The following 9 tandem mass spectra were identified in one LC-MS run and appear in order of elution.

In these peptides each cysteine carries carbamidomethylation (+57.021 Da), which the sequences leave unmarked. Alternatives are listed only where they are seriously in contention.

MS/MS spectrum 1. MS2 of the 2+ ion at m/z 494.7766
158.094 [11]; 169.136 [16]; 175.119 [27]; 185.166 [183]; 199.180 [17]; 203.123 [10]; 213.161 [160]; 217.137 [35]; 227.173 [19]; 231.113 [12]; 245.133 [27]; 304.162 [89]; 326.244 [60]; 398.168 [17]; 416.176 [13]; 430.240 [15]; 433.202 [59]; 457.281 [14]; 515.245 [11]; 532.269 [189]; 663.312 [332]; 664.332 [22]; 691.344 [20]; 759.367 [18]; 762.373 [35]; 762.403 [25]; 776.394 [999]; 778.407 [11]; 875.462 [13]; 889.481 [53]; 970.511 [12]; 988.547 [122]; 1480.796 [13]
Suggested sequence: VILMVEER (99%)
Labelled peaks: 158.094 y1-NH3, 175.119 y1, 185.166 a2, 199.180 internal-IL-CO, 213.161 b2, 217.137 internal-LM-CO, 227.173 internal-IL, 245.133 internal-LM, 304.162 y2, 326.244 b3, 416.176 y3-NH3, 433.202 y3, 457.281 b4, 515.245 y4-NH3, 532.269 y4, 663.312 y5, 759.367 y6-NH3, 776.394 y6, 889.481 y7, 988.547 p

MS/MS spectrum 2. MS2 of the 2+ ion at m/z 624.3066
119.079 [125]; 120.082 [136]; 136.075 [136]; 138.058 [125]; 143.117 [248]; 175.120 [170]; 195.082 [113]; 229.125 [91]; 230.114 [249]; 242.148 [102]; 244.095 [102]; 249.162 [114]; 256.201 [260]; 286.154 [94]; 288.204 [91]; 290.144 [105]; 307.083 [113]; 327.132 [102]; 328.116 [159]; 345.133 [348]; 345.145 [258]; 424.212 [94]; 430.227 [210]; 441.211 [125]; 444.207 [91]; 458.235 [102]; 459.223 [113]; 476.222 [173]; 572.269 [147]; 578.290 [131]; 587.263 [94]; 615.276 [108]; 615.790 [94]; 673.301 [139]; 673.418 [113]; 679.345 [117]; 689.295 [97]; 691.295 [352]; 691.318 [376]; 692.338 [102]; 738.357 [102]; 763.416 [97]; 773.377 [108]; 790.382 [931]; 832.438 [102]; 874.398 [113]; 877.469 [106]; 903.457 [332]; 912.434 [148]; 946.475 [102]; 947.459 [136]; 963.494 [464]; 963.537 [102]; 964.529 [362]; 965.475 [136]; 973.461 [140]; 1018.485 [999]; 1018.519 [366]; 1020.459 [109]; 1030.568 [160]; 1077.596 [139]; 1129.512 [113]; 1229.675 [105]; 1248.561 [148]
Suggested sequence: TQDIVSQWDR (90%)
Labelled peaks: 175.120 y1, 230.114 b2, 290.144 y2, 327.132 b3-H2O, 328.116 b3-NH3, 345.145 b3, 476.222 y3, 587.263 y4-NH3, 615.790 p-NH3^2+, 673.301 y5-H2O, 691.318 y5, 790.382 y6, 903.457 y7, 1018.485 y8, 1129.512 y9-NH3

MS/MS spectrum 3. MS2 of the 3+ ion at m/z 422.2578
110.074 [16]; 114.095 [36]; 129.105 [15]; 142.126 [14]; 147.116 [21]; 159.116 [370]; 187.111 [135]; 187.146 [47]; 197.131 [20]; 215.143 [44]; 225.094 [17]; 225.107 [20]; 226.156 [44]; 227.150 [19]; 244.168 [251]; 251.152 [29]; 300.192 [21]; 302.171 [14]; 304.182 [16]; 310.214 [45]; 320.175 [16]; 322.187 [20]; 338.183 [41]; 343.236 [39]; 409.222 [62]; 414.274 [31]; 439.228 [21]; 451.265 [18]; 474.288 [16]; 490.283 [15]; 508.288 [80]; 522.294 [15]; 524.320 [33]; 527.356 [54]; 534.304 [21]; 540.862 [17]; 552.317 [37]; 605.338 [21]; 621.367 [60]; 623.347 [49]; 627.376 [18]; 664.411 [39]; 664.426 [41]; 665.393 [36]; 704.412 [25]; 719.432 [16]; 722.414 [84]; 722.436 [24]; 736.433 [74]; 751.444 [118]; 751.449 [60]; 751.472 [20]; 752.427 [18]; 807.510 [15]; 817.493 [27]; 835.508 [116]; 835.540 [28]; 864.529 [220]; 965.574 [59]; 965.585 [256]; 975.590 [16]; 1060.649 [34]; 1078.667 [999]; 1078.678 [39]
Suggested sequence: SVITLSHLAVPK (99%)
Labelled peaks: 187.111 b2, 226.156 y2-H2O, 244.168 y2, 251.152 internal-HL, 300.192 b3, 302.171 internal-TLS, 320.175 internal-LSH-H2O, 322.187 internal-HLA, 338.183 internal-LSH, 343.236 y3, 409.222 internal-SHLA, 414.274 y4, 439.228 internal-TLSH, 451.265 internal-LSHL, 474.288 y9-H2O^2+, 527.356 y5, 664.411 y6, 751.444 y7, 864.529 y8, 965.574 y9, 1060.649 y10-H2O, 1078.667 y10

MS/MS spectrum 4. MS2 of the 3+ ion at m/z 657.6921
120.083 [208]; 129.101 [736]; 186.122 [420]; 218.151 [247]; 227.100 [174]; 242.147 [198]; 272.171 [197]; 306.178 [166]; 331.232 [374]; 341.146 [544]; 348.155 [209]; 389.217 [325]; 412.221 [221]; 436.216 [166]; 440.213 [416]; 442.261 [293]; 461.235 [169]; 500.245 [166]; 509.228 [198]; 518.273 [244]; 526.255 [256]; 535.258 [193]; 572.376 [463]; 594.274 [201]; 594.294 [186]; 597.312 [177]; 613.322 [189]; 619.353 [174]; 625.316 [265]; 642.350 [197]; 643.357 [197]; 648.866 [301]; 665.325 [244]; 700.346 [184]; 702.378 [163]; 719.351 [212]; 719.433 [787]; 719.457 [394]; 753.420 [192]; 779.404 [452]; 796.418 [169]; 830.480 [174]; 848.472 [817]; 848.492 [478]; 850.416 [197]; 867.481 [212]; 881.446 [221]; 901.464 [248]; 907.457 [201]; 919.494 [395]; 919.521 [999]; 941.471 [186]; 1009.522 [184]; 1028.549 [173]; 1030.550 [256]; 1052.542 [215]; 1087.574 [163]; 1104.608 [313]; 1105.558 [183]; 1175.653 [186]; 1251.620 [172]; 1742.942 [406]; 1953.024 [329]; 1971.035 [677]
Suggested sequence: GKPENVKAGQNEFLQLAK (99%)
Labelled peaks: 120.083 imm. F, 129.101 y1-H2O, 186.122 b2, 218.151 y2, 331.232 y3, 341.146 internal-PEN, 389.217 internal-FLQ, 412.221 b4, 440.213 internal-PENV, 442.261 y4-NH3, 509.228 b5-NH3, 526.255 b5, 572.376 y5, 625.316 b6, 700.346 b13^2+, 719.433 y6, 753.420 b7, 830.480 y7-H2O, 848.492 y7, 1009.522 b10, 1105.558 b11-H2O

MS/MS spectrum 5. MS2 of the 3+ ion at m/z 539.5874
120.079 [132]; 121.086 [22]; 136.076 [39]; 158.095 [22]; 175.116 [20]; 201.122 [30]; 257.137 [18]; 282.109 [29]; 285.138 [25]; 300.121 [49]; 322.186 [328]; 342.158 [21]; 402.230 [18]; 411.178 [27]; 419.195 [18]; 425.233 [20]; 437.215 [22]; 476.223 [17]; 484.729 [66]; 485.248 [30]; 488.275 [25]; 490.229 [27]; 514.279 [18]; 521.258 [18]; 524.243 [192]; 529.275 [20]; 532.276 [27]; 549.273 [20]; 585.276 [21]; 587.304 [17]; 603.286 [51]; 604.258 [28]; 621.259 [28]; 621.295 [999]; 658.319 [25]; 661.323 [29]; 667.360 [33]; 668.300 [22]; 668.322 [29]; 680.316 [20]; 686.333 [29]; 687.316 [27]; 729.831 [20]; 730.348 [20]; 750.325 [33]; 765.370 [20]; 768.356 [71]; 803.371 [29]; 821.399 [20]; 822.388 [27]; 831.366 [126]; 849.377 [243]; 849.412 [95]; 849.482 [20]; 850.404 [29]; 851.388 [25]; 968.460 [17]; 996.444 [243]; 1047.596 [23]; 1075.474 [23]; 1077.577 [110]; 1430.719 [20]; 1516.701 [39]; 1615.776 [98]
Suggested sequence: TGVFHGSYFPSDFR (99%)
Labelled peaks: 120.079 imm. F, 136.076 imm. Y, 158.095 y1-NH3, 175.116 y1, 322.186 y2, 419.195 y3-H2O, 437.215 y3, 524.243 y4, 603.286 y5-H2O, 604.258 y5-NH3, 621.295 y5, 668.322 b7-H2O, 680.316 y11^2+, 686.333 b7, 729.831 y12^2+, 768.356 y6, 831.366 b8-H2O, 849.377 b8, 968.460 a9, 996.444 b9, 1075.474 y9

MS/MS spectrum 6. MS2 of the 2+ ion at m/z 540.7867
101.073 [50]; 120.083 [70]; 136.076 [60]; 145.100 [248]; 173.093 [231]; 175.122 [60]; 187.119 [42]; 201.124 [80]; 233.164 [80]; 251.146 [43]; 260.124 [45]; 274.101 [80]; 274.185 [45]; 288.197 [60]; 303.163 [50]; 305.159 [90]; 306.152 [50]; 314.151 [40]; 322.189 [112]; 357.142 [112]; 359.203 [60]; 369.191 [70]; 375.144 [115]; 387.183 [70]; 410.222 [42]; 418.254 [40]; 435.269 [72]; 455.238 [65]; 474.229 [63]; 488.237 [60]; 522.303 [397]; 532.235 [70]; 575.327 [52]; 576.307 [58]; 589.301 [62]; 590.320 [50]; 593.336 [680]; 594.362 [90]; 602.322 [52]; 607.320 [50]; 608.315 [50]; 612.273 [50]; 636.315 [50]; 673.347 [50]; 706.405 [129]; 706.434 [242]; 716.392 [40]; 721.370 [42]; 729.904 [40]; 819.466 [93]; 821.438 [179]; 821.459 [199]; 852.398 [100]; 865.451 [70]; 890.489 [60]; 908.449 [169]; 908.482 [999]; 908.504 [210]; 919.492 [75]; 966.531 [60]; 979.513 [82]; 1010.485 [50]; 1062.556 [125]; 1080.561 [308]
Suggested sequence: TASDIASLFR (99%)
Labelled peaks: 120.083 imm. F, 145.100 a2, 173.093 b2, 175.122 y1, 201.124 internal-SL, 260.124 b3, 274.101 internal-ASD, 305.159 y2-NH3, 322.189 y2, 357.142 b4-H2O, 375.144 b4, 435.269 y3, 488.237 b5, 522.303 y4, 575.327 y5-H2O, 576.307 y5-NH3, 593.336 y5, 706.434 y6, 821.459 y7, 890.489 y8-H2O, 908.482 y8, 979.513 y9, 1080.561 p

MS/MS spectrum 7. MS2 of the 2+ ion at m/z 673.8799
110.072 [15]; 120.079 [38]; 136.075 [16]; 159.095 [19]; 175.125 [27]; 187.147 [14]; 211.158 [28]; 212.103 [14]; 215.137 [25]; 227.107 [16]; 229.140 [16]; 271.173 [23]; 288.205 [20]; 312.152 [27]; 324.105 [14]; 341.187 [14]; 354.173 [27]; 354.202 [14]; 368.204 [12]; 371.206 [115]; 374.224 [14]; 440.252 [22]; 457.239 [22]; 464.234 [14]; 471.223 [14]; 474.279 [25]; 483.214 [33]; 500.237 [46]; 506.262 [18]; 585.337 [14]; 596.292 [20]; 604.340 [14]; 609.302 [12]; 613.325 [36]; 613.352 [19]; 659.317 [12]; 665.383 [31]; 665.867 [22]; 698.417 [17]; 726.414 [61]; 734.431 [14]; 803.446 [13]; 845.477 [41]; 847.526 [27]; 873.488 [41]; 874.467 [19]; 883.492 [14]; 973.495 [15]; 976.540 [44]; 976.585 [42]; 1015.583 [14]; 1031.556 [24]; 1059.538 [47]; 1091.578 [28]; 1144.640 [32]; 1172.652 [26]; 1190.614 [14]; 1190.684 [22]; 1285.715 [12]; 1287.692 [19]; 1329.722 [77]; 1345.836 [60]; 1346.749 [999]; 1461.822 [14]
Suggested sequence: RVDEILFWIR (99%)
Labelled peaks: 120.079 imm. F, 271.173 y2-NH3, 288.205 y2, 354.173 b3-NH3, 371.206 b3, 474.279 y3, 483.214 b4-NH3, 500.237 b4, 585.337 a5, 613.325 b5, 698.417 a6, 726.414 b6, 734.431 y5, 847.526 y6, 873.488 b7, 1091.578 y8, 1172.652 b9, 1346.749 p

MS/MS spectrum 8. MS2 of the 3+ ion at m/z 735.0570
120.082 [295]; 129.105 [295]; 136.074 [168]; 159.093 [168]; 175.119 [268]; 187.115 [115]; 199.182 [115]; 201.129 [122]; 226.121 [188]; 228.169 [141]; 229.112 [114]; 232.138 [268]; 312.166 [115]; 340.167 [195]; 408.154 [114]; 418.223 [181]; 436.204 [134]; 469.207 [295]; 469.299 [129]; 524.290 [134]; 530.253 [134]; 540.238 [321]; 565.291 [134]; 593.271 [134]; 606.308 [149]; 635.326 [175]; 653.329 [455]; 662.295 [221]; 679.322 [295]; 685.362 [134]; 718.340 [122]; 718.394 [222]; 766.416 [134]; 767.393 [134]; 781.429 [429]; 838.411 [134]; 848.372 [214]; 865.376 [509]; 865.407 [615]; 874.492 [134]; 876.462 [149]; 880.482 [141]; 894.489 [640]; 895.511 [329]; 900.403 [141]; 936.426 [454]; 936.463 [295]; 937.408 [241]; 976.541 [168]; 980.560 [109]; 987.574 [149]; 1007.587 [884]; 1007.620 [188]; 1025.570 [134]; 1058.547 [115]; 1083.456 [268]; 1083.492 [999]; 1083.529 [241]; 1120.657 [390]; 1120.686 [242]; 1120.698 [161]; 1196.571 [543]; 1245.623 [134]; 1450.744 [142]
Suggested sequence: KIPQNEAIIIFAEGNFWGR (99%)
Labelled peaks: 120.082 imm. F, 159.093 imm. W, 175.119 y1, 232.138 y2, 340.167 y5^2+, 418.223 y3, 540.238 internal-PQNEA, 565.291 y4, 662.295 y5-NH3, 679.322 y5, 781.429 b7, 848.372 y7-NH3, 865.407 y7, 894.489 b8, 936.426 y8, 1007.587 b9, 1083.492 y9, 1120.686 b10, 1196.571 y10

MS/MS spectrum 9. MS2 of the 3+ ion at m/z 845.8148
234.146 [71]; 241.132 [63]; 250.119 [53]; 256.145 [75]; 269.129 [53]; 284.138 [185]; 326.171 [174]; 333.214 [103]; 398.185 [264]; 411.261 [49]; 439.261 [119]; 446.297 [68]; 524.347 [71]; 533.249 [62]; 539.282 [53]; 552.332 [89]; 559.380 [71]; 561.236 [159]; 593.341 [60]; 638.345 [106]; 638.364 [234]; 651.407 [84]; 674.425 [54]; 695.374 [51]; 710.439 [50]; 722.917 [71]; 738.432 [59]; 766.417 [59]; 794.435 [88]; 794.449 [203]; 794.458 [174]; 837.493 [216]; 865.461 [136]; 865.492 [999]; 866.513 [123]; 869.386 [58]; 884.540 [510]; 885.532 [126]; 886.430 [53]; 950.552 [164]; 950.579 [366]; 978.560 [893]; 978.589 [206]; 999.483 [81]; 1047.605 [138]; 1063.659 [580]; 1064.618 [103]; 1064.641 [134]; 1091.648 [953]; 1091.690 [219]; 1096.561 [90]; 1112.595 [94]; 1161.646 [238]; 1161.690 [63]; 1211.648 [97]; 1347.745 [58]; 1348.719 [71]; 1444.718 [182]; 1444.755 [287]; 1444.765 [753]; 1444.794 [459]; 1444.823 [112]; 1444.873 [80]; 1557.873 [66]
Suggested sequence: REPVGVVGAIIPWNYPIDLIVSK (99%)
Labelled peaks: 234.146 y2, 256.145 internal-PW-CO, 269.129 b2-NH3, 284.138 internal-PW, 326.171 internal-EPV, 333.214 y3, 398.185 internal-PWN, 446.297 y4, 559.380 y5, 638.364 b6, 651.407 internal-PIDLIV, 794.449 b8, 837.493 a9, 865.492 b9, 884.540 y8, 950.579 a10, 978.560 b10, 1047.605 y9, 1063.659 a11, 1091.648 b11, 1161.646 y10, 1347.745 y11, 1444.794 y12, 1557.873 y13

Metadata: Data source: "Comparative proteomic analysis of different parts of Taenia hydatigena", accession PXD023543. The sample was taken from Taenia hydatigena. The study compares the proteomes of two parts of the larval cyst (Cysticercus tenuicollis) of the canine tapeworm Taenia hydatigena: the scolex (CS) and the cyst without the scolex (CWS). The cysts were collected from the mesentery of slaughtered sheep and profiled by label-free LC-MS/MS, with selected proteins validated by Western blotting. Enzymatic digestion was performed using trypsin. The mass spectrometer was TripleTOF 5600.